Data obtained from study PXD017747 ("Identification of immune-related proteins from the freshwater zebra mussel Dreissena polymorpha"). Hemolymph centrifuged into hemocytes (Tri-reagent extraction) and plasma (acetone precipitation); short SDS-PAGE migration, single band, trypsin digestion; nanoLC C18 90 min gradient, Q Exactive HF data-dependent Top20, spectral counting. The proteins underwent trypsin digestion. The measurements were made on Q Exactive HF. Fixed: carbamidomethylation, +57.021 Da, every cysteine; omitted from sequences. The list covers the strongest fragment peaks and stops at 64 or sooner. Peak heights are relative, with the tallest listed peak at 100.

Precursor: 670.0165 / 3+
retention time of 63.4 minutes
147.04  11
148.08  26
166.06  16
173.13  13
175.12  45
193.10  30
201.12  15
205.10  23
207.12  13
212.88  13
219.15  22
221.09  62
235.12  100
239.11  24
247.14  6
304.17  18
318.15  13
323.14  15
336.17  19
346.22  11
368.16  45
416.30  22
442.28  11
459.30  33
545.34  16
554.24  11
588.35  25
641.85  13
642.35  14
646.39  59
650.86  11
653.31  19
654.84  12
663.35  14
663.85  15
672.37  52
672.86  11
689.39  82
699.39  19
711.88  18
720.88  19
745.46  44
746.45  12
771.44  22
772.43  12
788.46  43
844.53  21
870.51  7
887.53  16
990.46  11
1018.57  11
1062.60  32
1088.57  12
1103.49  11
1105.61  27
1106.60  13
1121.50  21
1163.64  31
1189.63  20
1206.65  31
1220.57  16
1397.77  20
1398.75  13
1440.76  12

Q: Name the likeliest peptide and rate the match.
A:
  YGFVTPHTSMVVTELK[Carbamyl]R, probability 0.90

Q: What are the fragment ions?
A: int PH 235.12, y5 689.39, b2 221.09, y11^2+ 672.37, b3 368.16, y1 175.12, y6 788.46, y3 459.30, y10 1206.65, a2 193.10, y9 1105.61, y4 588.35, int HT 239.11, int GF 205.10, y6-17 771.44, int FV-28 219.15, b10 1121.50, y10-17 1189.63, y12^2+ 720.88, int PHTSMV 653.31, int TPH 336.17, y12-18^2+ 711.88, int GFV 304.17, b11 1220.57, y7 887.53, y11-17^2+ 663.85, int VT 201.12, y11-18^2+ 663.35, int TPH-18 318.15, int VT-28 173.13, int PH-28 207.12, y9-17 1088.57, y12 1440.76, b10-18 1103.49, int PHTSM 554.24, b9 990.46, y2 346.22, y3-17 442.28, y8 1018.57, y7-17 870.51, int FV 247.14